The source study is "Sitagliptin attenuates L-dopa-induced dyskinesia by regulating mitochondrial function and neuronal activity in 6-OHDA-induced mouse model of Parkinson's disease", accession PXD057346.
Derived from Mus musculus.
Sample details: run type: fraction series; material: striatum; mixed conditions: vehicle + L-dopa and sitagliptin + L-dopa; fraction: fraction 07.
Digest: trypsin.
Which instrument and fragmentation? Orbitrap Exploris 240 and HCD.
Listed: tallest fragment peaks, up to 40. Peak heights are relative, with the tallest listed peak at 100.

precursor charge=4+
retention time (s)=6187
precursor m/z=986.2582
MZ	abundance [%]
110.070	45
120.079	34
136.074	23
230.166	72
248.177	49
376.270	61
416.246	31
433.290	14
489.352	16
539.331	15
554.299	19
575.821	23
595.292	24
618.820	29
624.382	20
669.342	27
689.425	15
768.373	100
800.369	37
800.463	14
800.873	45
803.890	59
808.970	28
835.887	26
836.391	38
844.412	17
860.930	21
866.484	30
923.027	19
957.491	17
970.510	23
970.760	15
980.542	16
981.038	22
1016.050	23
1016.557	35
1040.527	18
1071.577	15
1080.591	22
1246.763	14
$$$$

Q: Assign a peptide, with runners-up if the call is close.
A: {"(tmt)-EK(tmt)DFEETM(ox)DALQADIDQLEAEK(tmt)AELK(tmt)": "99%"}

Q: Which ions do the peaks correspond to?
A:
mz,ion
120.079,immonium F
230.166,tag ion
376.270,y1
416.246,b3(2+)
489.352,y2
554.299,b5(2+)
618.820,b6(2+)
669.342,b7(2+)
689.425,y4
800.369,b9(2+)
800.463,y10-NH3(2+)
800.873,b9(2+) 13C
808.970,y10(2+)
835.887,b10(2+)
836.391,b10(2+) 13C
866.484,y11(2+)
923.027,y12(2+)
980.542,y13(2+)
981.038,y13(2+) 13C
1016.050,y14(2+)
1016.557,y14(2+) 13C
1071.577,y15-NH3(2+)
1246.763,y7

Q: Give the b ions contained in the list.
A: b3, b5, b6, b7, b9 and b10.

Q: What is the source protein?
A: Dynactin subunit 1 (Dctn1, O08788), residues 1009 to 1034.

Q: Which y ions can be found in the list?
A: y1, y2, y4, y7, y10, y11, y12, y13 and y14.